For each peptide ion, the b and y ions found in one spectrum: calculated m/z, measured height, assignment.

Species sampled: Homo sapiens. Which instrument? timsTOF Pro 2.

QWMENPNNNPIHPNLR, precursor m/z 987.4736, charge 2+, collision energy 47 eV
315.15	49	b2
446.19	37	b3
499.30	100	y4
636.36	76	y5
846.49	31	y7
960.54	45	y8
1285.68	30	y11
1338.59	71	b11
1659.80	40	y14

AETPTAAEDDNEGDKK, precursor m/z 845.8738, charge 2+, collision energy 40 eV
690.34	100	y6
1049.44	35	y9
1120.48	86	y10
1191.51	39	y11
1389.61	71	y13

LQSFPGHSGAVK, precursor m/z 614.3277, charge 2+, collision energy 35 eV
374.24	87	y4
461.27	100	y5
598.33	42	y6
752.40	40	y8
899.47	22	y9
986.51	37	y10

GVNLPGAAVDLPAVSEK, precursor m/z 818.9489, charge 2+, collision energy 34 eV
271.14	70	b3
276.16	14	y2
363.19	24	y3
384.22	76	b4
462.26	11	y4
481.28	20	b5
538.30	19	b6
609.34	48	b7
630.35	50	y6
680.37	34	b8
743.43	39	y7
779.44	30	b9
858.46	67	y8
894.47	9	b10
957.53	33	y9
1007.55	39	b11
1028.56	36	y10
1099.60	15	y11
1156.62	26	y12
1175.64	21	b13
1253.67	100	y13
1274.71	10	b14
1361.74	12	b15
1366.76	13	y14

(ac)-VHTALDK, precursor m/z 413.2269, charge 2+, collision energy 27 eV
262.14	100	y2
279.15	78	b2
375.22	77	y3
380.19	95	b3
446.26	49	y4
451.23	96	b4
564.31	28	b5
679.34	35	b6

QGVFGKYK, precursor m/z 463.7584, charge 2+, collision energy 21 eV
186.09	9	b2
310.18	13	y2
432.22	15	b4
438.27	9	y3
495.29	13	y4
642.36	11	y5
741.43	100	y6

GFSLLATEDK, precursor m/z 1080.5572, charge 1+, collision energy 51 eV
262.14	84	y2
292.13	64	b3
492.23	100	y4
563.27	76	y5
676.35	46	y6
819.42	45	b8

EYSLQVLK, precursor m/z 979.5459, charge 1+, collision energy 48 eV
359.27	8	y3
380.15	62	b3
487.32	94	y4
493.23	100	b4
621.29	55	b5
687.44	68	y6
720.36	62	b6
833.44	100	b7

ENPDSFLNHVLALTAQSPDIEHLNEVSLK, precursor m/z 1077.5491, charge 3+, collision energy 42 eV
446.30	22	y4
575.34	17	y5
689.38	45	y6
697.37	100	y12++
776.39	81	b14++
802.47	31	y7
804.92	78	y14++
840.43	58	y15++
875.94	58	b16++
890.96	23	y16++
917.40	60	b8
939.53	33	y8
947.50	11	y17++
983.02	67	y18++
1054.46	13	b9
1082.04	13	b20++
1480.76	12	y13

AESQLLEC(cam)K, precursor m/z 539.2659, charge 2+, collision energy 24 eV
307.14	40	y2
416.18	38	b4
436.19	20	y3
529.26	35	b5
549.27	35	y4
642.35	45	b6
662.35	100	y5
790.41	56	y6
877.44	63	y7

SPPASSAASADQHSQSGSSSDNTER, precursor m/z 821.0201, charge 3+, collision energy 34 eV
353.18	62	b4
405.21	46	y3
440.21	59	b5
527.25	48	b6
598.28	100	b7
604.27	72	b13++
634.28	84	y5
647.79	94	b14++
756.35	75	b9
760.32	35	y14++
783.84	87	b17++
808.34	74	y7
853.35	26	y16++
895.38	67	y8
932.39	65	y18++
1011.42	41	y20++
1039.43	22	y10
1054.94	29	y21++
1090.46	69	y22++
1138.98	64	y23++
1143.97	50	b24++
1254.52	23	y12

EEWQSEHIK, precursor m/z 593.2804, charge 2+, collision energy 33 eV
259.09	48	b2
260.20	65	y2
526.30	36	y4
613.33	44	y5
741.39	100	y6
926.36	22	b7
927.47	31	y7
1056.51	32	y8

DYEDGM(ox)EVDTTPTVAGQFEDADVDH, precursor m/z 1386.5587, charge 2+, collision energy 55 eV
370.17	100	y3
671.26	50	y6
800.31	42	y7
856.27	29	b7
947.37	77	y8
1132.45	43	y10
1203.49	58	y11
1272.46	39	b11
1500.66	32	y14

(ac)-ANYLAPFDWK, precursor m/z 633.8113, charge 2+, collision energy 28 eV
391.16	31	b3
504.25	18	b4
575.28	53	b5
692.34	100	y5
763.38	57	y6
876.46	23	y7
1039.52	10	y8
1120.51	21	b9